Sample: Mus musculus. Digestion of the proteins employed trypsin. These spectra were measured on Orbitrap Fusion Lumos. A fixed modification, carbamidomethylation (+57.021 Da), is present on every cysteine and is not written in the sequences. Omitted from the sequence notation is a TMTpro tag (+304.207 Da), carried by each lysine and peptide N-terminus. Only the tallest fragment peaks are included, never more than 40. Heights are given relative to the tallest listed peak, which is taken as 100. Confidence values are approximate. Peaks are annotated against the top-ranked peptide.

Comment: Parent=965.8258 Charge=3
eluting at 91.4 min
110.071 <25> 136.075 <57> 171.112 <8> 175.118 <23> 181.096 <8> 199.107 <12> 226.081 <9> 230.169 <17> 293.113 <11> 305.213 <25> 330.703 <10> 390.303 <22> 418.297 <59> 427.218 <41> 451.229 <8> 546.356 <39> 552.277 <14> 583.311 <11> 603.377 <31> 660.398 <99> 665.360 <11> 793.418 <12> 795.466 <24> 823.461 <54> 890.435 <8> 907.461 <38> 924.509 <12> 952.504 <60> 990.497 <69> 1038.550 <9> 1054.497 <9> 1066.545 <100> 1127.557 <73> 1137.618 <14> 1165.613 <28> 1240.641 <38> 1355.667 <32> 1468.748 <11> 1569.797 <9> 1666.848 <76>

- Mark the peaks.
  y1 175.118
y3 451.229
y4 552.277
y5 665.360
y6 793.418
y7 907.461
y8 1054.497
b1 418.297
b2 546.356
b3 603.377
b4 660.398
b5 823.461
b6 952.504
b7 1066.545
b8 1165.613
y7-NH3 890.435
y8-CH4SO 990.497
y9-CH4SO 1127.557
y10-CH4SO 1240.641
y11-CH4SO 1355.667
y12-CH4SO 1468.748
y13-CH4SO 1569.797
y14-CH4SO 1666.848
a1 390.303
a5 795.466
a6 924.509
a7 1038.550
a8 1137.618
internal-PT-CO 171.112
internal-PT-H2O 181.096
internal-PT 199.107
internal-YE 293.113
internal-PTID 427.218
immonium H 110.071
immonium Y 136.075
intact tag 305.213

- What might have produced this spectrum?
  IQGGYENVPTIDIHM[Oxidation]NQITFER, 0.99

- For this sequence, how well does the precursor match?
  Calculated m/z: 965.8259; error: -0.1 ppm.

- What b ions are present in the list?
  b1, b2, b3, b4, b5, b6, b7 and b8.

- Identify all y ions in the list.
  y1, y3, y4, y5, y6, y7 and y8.